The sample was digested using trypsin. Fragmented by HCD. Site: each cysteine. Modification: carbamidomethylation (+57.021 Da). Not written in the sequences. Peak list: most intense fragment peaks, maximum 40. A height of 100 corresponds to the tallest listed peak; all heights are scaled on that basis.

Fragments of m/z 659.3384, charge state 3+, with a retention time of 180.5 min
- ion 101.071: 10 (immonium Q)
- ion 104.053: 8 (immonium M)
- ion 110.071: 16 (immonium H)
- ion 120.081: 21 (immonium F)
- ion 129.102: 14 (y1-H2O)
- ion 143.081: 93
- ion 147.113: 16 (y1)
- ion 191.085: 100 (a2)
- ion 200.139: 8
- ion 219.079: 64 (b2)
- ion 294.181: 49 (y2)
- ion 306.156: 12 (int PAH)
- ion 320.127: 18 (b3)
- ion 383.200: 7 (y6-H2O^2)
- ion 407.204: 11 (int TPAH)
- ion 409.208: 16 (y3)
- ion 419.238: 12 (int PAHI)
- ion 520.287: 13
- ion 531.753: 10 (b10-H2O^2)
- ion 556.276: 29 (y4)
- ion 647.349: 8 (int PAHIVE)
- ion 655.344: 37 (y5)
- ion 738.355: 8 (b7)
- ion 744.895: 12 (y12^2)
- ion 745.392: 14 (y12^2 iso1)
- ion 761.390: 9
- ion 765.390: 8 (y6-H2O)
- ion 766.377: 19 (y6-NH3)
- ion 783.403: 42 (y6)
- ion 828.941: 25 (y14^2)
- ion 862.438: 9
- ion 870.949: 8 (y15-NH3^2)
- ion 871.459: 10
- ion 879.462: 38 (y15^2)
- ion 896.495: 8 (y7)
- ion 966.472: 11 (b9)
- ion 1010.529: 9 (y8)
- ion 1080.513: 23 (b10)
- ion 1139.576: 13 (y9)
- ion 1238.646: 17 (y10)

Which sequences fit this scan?
SMTPAHIVENIQVFDFK
Posterior probability: 0.99